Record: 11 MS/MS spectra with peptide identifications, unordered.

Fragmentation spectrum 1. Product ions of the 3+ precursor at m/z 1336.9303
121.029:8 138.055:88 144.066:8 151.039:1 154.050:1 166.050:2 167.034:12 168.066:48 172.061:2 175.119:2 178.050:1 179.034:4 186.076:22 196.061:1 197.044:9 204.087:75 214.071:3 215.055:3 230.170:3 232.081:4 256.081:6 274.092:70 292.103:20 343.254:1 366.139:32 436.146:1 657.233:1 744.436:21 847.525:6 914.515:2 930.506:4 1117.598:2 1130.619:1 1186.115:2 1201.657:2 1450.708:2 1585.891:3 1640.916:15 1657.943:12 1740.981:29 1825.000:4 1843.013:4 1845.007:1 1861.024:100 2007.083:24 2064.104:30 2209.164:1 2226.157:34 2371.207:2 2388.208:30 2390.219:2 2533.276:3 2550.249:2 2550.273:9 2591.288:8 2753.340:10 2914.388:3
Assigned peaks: 138.055 = ox HexNAc fragment, 144.066 = ox HexNAc fragment, 168.066 = ox HexNAc-2H2O, 175.119 = y1, 186.076 = ox HexNAc-H2O, 204.087 = ox HexNAc, 230.170 = cleaved tag, 274.092 = ox NeuAc-H2O, 292.103 = ox NeuAc, 343.254 = b1, 366.139 = ox HexHexNAc, 657.233 = ox HexHexNAcNeuAc, 744.436 = y6, 914.515 = b7, 930.506 = y8, 1130.619 = y10, 1201.657 = y11, 1657.943 = Y0, 1861.024 = Y1, 2007.083 = Y1+Fuc, 2064.104 = Y2, 2226.157 = Y3, 2388.208 = Y4, 2550.273 = Y5
Suggested sequence: [+229.1629]-LN[+2350.8304]ASIADLQSQLR
How sure: probable
Calculated mass: 4007.7665 Da

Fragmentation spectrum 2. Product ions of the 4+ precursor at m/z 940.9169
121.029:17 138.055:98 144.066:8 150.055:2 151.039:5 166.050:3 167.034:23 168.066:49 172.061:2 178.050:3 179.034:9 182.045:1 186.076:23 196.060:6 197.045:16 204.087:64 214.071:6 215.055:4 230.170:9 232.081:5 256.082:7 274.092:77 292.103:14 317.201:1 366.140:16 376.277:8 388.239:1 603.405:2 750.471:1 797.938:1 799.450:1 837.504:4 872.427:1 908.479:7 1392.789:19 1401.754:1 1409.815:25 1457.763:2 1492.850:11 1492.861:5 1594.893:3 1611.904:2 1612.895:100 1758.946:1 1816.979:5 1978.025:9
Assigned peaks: 138.055 = ox HexNAc fragment, 144.066 = ox HexNAc fragment, 168.066 = ox HexNAc-2H2O, 186.076 = ox HexNAc-H2O, 204.087 = ox HexNAc, 230.170 = cleaved tag, 274.092 = ox NeuAc-H2O, 292.103 = ox NeuAc, 317.201 = b1, 366.140 = ox HexHexNAc, 376.277 = y1, 388.239 = b2, 603.405 = y3, 750.471 = y4, 837.504 = y5, 908.479 = Y2²⁺, 1409.815 = Y0, 1612.895 = Y1, 1758.946 = Y1+Fuc, 1978.025 = Y3
Suggested sequence: [+229.1629]-SAN[+2350.8304]ASFNIK[+229.1629]
How sure: probable
Calculated mass: 3759.6384 Da

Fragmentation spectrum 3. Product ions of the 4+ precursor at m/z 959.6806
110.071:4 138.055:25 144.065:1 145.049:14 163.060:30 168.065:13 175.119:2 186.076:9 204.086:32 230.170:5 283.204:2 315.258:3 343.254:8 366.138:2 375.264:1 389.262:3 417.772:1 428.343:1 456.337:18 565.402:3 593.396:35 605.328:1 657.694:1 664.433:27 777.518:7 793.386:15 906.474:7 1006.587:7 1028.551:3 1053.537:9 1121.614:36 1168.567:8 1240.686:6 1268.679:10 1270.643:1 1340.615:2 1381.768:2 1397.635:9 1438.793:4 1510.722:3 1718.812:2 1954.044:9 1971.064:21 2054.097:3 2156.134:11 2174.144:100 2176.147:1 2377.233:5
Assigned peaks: 110.071 = imm. H, 138.055 = ox HexNAc fragment, 144.065 = ox HexNAc fragment, 168.065 = ox HexNAc-2H2O, 175.119 = y1, 186.076 = ox HexNAc-H2O, 204.086 = ox HexNAc, 230.170 = cleaved tag, 315.258 = a1, 343.254 = b1, 366.138 = ox HexHexNAc, 389.262 = b5²⁺, 417.772 = b6²⁺, 428.343 = a2, 456.337 = b2, 565.402 = a3, 593.396 = b3, 657.694 = Y0³⁺, 664.433 = b4, 777.518 = b5, 1006.587 = b8, 1121.614 = b9, 1240.686 = a10, 1268.679 = b10, 1381.768 = b11, 1438.793 = b12, 1971.064 = Y0, 2174.144 = Y1, 2377.233 = Y2
Suggested sequence: [+229.1629]-LLHALGGDDFLGMLN[+1864.6342]R
How sure: probable
Calculated mass: 3834.6952 Da

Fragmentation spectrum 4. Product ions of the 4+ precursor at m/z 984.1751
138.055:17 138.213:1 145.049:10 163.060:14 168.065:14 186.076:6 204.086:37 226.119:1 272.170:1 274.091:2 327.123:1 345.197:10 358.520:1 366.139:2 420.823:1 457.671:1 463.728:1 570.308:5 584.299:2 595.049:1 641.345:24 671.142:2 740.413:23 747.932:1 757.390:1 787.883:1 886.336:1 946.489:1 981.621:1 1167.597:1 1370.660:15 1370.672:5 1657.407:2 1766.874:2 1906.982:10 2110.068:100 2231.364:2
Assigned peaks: 138.055 = ox HexNAc fragment, 168.065 = ox HexNAc-2H2O, 186.076 = ox HexNAc-H2O, 204.086 = ox HexNAc, 226.119 = QP internal, 272.170 = y2, 345.197 = b1, 366.139 = ox HexHexNAc, 570.308 = b4, 584.299 = y12²⁺, 641.345 = b5, 740.413 = b6, 757.390 = y7, 1167.597 = y12, 1906.982 = Y0, 2110.068 = Y1
Suggested sequence: [+229.1629]-DPGAAVPGAAN[+2026.6870]ASAQQPR
How sure: probable
Calculated mass: 3932.6730 Da

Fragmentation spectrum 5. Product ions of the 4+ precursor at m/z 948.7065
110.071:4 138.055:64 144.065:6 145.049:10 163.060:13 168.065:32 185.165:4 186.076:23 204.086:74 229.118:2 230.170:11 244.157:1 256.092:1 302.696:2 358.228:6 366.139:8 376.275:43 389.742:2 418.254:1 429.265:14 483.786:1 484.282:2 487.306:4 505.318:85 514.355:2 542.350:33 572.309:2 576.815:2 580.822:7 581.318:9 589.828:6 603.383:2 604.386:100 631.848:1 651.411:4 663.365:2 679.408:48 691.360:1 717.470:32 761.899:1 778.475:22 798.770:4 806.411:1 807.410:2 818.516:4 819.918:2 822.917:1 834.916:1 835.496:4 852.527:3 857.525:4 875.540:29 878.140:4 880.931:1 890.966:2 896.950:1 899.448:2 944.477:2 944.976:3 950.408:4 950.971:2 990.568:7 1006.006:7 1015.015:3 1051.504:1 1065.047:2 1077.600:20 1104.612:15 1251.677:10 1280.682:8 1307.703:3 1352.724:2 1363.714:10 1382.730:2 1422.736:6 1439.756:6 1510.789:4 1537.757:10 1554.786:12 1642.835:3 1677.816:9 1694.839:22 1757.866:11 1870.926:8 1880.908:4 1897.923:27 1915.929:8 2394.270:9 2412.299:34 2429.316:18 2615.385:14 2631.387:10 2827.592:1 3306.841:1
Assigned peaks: 110.071 = imm. H, 138.055 = ox HexNAc fragment, 144.065 = ox HexNAc fragment, 168.065 = ox HexNAc-2H2O, 186.076 = ox HexNAc-H2O, 204.086 = ox HexNAc, 229.118 = VE internal, 230.170 = cleaved tag, 244.157 = y2-H2O²⁺, 302.696 = y3²⁺, 358.228 = b1, 366.139 = ox HexHexNAc, 376.275 = y1, 389.742 = b5²⁺, 418.254 = b6²⁺, 429.265 = b2, 487.306 = y2-H2O, 505.318 = y2, 514.355 = a3, 542.350 = b3, 580.822 = b9-H2O²⁺, 581.318 = b9-NH3²⁺, 589.828 = b9²⁺, 604.386 = y3, 651.411 = a4, 663.365 = b10²⁺, 679.408 = b4, 717.470 = y4, 778.475 = b5, 806.411 = b13²⁺, 818.516 = y5, 835.496 = b6, 857.525 = y6-H2O, 875.540 = y6, 878.140 = Y1³⁺, 990.568 = y7, 1077.600 = b8, 1104.612 = y8, 1251.677 = y9, 1307.703 = b10-H2O, 1352.724 = y10, 1422.736 = b11-NH3, 1439.756 = b11, 1537.757 = b12-NH3, 1554.786 = b12, 1694.839 = b14-H2O, 2429.316 = Y0
Suggested sequence: [+229.1629]-QAIHVGNQTFNDGTIVEK[+229.1629] with an N-glycan of about 1362 Da, composition not settled
How sure: probable

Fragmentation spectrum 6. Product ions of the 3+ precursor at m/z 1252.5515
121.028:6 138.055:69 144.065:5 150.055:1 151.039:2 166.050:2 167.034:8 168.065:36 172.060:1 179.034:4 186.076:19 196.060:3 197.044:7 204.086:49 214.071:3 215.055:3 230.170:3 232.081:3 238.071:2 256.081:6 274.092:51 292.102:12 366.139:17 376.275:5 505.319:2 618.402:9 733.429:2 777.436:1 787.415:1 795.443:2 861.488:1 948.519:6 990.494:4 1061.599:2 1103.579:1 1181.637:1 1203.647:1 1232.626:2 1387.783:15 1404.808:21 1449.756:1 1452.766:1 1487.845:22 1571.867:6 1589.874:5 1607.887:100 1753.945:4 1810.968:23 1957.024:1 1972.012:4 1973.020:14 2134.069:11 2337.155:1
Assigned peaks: 138.055 = ox HexNAc fragment, 144.065 = ox HexNAc fragment, 168.065 = ox HexNAc-2H2O, 186.076 = ox HexNAc-H2O, 204.086 = ox HexNAc, 230.170 = cleaved tag, 274.092 = ox NeuAc-H2O, 292.102 = ox NeuAc, 366.139 = ox HexHexNAc, 376.275 = y1, 505.319 = y2, 618.402 = y3, 733.429 = y4, 787.415 = b5, 861.488 = y5, 948.519 = y6, 1061.599 = y7, 1404.808 = Y0, 1607.887 = Y1, 1753.945 = Y1+Fuc, 1810.968 = Y2, 1957.024 = Y2+Fuc, 1973.020 = Y3
Suggested sequence: [+229.1629]-N[+2350.8304]ISQDLEK[+229.1629]
How sure: probable
Calculated mass: 3754.6329 Da

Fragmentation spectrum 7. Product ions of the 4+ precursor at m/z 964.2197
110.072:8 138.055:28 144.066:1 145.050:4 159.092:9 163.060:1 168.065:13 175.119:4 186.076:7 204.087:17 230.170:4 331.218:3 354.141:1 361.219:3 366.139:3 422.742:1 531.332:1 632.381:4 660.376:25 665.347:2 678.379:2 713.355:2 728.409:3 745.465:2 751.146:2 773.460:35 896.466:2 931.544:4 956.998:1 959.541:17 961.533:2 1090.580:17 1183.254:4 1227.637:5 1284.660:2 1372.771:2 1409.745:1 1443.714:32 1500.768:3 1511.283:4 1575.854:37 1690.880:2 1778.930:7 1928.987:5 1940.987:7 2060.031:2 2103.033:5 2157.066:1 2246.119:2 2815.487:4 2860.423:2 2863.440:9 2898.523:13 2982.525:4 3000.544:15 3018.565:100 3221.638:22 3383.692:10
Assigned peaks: 110.072 = imm. H, 138.055 = ox HexNAc fragment, 144.066 = ox HexNAc fragment, 159.092 = imm. W, 168.065 = ox HexNAc-2H2O, 175.119 = y1, 186.076 = ox HexNAc-H2O, 204.087 = ox HexNAc, 230.170 = cleaved tag, 331.218 = b1, 354.141 = HTD internal, 361.219 = y3, 366.139 = ox HexHexNAc, 531.332 = b3, 632.381 = a4, 660.376 = b4, 678.379 = y10-NH3²⁺, 713.355 = b10-H2O²⁺, 745.465 = a5, 773.460 = b5, 931.544 = a6, 959.541 = b6, 1090.580 = b7, 1227.637 = b8, 1372.771 = y10, 1443.714 = b10, 2815.487 = Y0, 3018.565 = Y1, 3221.638 = Y2, 3383.692 = Y3
Suggested sequence: [+229.1629]-TSLELWMHTDPVSQK[+229.1629]NESVR plus an N-glycan near 1038 Da; its composition is open
How sure: probable

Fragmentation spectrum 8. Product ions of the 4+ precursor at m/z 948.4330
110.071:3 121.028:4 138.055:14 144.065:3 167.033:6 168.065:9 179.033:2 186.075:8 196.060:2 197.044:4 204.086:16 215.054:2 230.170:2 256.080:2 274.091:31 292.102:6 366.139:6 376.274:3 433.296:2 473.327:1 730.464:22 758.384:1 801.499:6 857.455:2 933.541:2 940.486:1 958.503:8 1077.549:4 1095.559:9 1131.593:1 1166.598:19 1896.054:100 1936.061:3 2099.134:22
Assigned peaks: 110.071 = imm. H, 138.055 = ox HexNAc fragment, 144.065 = ox HexNAc fragment, 168.065 = ox HexNAc-2H2O, 186.075 = ox HexNAc-H2O, 204.086 = ox HexNAc, 230.170 = cleaved tag, 274.091 = ox NeuAc-H2O, 292.102 = ox NeuAc, 366.139 = ox HexHexNAc, 376.274 = y1, 433.296 = y2, 730.464 = y5, 758.384 = b6, 801.499 = y6, 857.455 = b7, 940.486 = b8-H2O, 958.503 = b8, 1077.549 = b9-H2O, 1095.559 = b9, 1166.598 = b10, 1896.054 = Y0, 2099.134 = Y1
Suggested sequence: [+229.1629]-STGPEGVTHAPSLGK[+229.1629] with O-linked sugar of composition HexNAc2Hex2NeuAc4 (+1894.646 Da); the site is not settled
How sure: probable

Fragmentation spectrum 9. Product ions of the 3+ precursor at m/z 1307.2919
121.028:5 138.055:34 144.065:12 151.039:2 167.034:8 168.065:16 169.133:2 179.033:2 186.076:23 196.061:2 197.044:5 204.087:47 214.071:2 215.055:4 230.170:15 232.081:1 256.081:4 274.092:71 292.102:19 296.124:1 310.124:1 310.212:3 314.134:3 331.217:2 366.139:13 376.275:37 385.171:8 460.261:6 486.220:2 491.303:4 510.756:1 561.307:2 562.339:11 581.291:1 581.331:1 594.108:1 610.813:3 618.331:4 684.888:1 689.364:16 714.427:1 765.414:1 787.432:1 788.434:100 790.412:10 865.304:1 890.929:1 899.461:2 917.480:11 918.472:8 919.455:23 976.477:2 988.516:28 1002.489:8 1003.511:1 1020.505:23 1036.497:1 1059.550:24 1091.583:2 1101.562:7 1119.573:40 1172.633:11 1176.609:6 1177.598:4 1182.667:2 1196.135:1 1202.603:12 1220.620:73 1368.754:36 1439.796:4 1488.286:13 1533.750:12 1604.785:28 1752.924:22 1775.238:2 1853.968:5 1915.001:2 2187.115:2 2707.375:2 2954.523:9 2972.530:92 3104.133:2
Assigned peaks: 138.055 = ox HexNAc fragment, 144.065 = ox HexNAc fragment, 168.065 = ox HexNAc-2H2O, 186.076 = ox HexNAc-H2O, 204.087 = ox HexNAc, 230.170 = cleaved tag, 274.092 = ox NeuAc-H2O, 292.102 = ox NeuAc, 296.124 = PSE-H2O internal, 310.212 = PVL internal, 314.134 = PSE internal, 331.217 = b1, 366.139 = ox HexHexNAc, 376.275 = y1, 385.171 = PSEA internal, 460.261 = b2, 491.303 = y2, 561.307 = b3, 562.339 = y3, 581.291 = PSEAPV internal, 581.331 = PVLAAE internal, 618.331 = b4, 684.888 = y11²⁺, 689.364 = b5, 788.434 = y5, 790.412 = b6, 899.461 = y6-H2O, 917.480 = y6, 919.455 = b7, 988.516 = y7, 1002.489 = b8-H2O, 1020.505 = b8, 1059.550 = y8, 1091.583 = a9, 1101.562 = b9-H2O, 1119.573 = b9, 1172.633 = y9, 1202.603 = b10-H2O, 1220.620 = b10, 1368.754 = y11, 1439.796 = y12, 1533.750 = b13, 1604.785 = b14, 1752.924 = y15, 1853.968 = y16, 2972.530 = Y0
Suggested sequence: [+229.1629]-TETGATETVTPSEAPVLAAEPEADK[+229.1629] with O-linked sugar of composition HexNAc1Hex1NeuAc2 (+947.323 Da); the site is not settled
How sure: probable

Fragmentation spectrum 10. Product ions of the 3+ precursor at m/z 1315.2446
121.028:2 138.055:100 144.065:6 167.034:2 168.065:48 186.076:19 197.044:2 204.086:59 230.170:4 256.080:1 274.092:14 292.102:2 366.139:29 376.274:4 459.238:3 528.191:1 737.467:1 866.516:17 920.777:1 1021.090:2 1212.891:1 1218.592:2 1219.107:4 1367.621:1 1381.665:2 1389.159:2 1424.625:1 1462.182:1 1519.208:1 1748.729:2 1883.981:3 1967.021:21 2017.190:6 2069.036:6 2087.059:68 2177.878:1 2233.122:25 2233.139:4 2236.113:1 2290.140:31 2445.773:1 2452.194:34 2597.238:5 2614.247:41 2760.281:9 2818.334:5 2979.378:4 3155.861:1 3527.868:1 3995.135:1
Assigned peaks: 138.055 = ox HexNAc fragment, 144.065 = ox HexNAc fragment, 168.065 = ox HexNAc-2H2O, 186.076 = ox HexNAc-H2O, 204.086 = ox HexNAc, 230.170 = cleaved tag, 274.092 = ox NeuAc-H2O, 292.102 = ox NeuAc, 366.139 = ox HexHexNAc, 376.274 = y1, 459.238 = b2, 528.191 = ox Hex2HexNAc, 737.467 = y4, 866.516 = y5, 1218.592 = Y2+Fuc²⁺, 1883.981 = Y0, 2087.059 = Y1, 2233.122 = Y1+Fuc, 2290.140 = Y2, 2452.194 = Y3, 2614.247 = Y4
Suggested sequence: [+229.1629]-NDRN[+2059.7349]SSDETFLK[+229.1629]
How sure: probable
Calculated mass: 3942.7140 Da

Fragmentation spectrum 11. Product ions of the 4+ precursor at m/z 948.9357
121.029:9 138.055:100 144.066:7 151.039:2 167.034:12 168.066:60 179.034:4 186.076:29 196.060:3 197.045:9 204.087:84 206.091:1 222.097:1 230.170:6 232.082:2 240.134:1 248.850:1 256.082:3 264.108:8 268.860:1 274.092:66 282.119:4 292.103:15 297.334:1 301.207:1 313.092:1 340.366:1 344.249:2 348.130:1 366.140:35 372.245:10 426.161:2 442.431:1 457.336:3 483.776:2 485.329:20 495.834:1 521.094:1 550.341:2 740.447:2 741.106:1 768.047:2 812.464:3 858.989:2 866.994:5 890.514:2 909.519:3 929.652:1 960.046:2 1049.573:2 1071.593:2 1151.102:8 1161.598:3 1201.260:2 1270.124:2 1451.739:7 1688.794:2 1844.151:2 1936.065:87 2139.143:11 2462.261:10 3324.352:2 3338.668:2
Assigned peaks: 138.055 = ox HexNAc fragment, 144.066 = ox HexNAc fragment, 168.066 = ox HexNAc-2H2O, 186.076 = ox HexNAc-H2O, 204.087 = ox HexNAc, 230.170 = cleaved tag, 274.092 = ox NeuAc-H2O, 292.103 = ox NeuAc, 301.207 = b1, 344.249 = a2, 366.140 = ox HexHexNAc, 372.245 = b2, 457.336 = a3, 485.329 = b3, 550.341 = y3, 740.447 = b6, 866.994 = Y0²⁺, 1151.102 = Y3²⁺, 1936.065 = Y1, 2139.143 = Y2
Suggested sequence: [+229.1629]-AAIPSALDTNSSK[+229.1629] with an N-glycan of about 2060 Da, composition not settled
How sure: probable

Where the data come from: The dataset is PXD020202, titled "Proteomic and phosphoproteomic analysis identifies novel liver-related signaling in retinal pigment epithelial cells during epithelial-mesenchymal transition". Origin (species): Homo sapiens. Cleaved with trypsin. The measurements were made on Q Exactive. Fragment m/z values are singly charged equivalents where a charge could be assigned, and as recorded otherwise.